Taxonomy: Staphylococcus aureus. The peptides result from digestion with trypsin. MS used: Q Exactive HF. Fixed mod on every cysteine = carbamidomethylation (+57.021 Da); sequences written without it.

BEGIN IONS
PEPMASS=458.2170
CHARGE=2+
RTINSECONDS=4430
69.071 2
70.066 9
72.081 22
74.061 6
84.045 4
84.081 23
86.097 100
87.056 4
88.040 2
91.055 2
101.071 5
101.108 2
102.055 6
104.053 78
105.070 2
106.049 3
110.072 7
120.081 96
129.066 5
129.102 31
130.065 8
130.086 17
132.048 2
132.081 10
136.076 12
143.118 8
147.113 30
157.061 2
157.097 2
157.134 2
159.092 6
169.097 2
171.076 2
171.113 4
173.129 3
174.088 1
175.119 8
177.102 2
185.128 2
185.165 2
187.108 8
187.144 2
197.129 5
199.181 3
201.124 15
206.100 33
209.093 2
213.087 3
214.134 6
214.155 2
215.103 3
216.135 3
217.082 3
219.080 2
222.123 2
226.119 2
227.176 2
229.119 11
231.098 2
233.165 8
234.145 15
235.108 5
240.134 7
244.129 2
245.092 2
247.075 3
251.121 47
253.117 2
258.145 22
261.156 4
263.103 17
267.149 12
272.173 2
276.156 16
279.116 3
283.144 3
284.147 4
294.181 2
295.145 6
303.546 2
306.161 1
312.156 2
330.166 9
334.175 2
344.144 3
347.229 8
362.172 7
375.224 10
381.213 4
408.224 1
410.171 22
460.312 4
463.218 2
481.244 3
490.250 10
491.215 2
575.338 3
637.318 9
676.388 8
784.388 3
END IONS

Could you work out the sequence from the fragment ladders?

For the precursor at m/z 458.2170 in charge state 2+, the neutral mass is 914.419 Da.

y ions read from the C-terminal end; the starting point is water plus a proton (19.018):
y1 147.113: +128.095 = K
y2 276.156: +129.043 = E
y3 375.224: +99.068 = V
y4 490.250: +115.026 = D
y5 637.318: +147.068 = F
y6 784.388: +147.070 = F
MH+ - last y ion: 131.04 = M

Result: MFFDVEK, 914.421 Da (calculated).

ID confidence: near certain, 99%
Peak annotations: 72.08 imm(V), 84.05 imm(E-H2O), 84.08 imm(K-NH3), 88.04 imm(D), 101.11 imm(K), 102.06 imm(E), 104.05 imm(M), 120.08 imm(F), 129.10 y1-H2O, 130.09 y1-NH3, 147.11 y1, 251.12 a2, 258.15 y2-H2O, 276.16 y2, 279.12 b2, 344.14 int. DVE, 362.17 int. FDV, 375.22 y3, 410.17 int. FFD, 490.25 y4, 491.22 int. FDVE, 637.32 y5, 784.39 y6